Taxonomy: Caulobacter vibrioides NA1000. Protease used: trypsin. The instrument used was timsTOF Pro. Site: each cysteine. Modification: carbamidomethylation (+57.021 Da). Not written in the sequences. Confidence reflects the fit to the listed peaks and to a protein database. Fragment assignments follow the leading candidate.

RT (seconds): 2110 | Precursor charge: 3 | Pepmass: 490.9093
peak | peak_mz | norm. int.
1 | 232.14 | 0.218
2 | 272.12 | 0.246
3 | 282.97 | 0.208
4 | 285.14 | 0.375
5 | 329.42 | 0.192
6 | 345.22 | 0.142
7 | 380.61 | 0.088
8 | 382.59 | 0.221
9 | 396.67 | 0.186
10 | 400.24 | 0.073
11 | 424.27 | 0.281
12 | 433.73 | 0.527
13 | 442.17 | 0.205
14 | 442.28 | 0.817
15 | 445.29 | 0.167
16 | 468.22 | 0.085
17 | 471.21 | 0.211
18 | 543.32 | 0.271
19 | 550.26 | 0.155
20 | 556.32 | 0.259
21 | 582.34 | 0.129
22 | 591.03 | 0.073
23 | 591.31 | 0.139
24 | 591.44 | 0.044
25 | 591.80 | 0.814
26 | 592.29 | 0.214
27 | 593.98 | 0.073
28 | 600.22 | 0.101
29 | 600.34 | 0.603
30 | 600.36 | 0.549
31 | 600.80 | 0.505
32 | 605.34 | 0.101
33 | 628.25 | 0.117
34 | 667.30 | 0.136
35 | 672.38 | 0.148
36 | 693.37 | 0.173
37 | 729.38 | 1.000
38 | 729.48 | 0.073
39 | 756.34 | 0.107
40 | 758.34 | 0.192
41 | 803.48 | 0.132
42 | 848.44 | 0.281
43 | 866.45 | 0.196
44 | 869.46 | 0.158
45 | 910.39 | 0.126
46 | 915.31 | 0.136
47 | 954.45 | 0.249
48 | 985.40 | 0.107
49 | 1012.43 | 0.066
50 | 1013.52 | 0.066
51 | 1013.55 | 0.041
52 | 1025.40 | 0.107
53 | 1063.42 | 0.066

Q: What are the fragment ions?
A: y2+ at 232.14 | y3+ at 345.22 | y4+ at 442.28 | y5+ at 543.32 | y6+ at 600.36 | y7+ at 729.38 | y8+ at 866.45 | y8++ at 433.73 | y9+ at 1013.52 | b3+ at 272.12 | y6-H2O+ at 582.34 | y8-H2O+ at 848.44 | y10-NH3++ at 591.80 | b8-H2O+ at 910.39 | int FH at 285.14 | int WFH at 471.21

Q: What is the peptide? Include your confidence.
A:
1. DGVWFHEGTPIGR (0.99)

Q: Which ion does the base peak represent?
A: m/z: 729.38 | Ion: y7+ | Description: the last 7 residues (EGTPIGR), charge 1+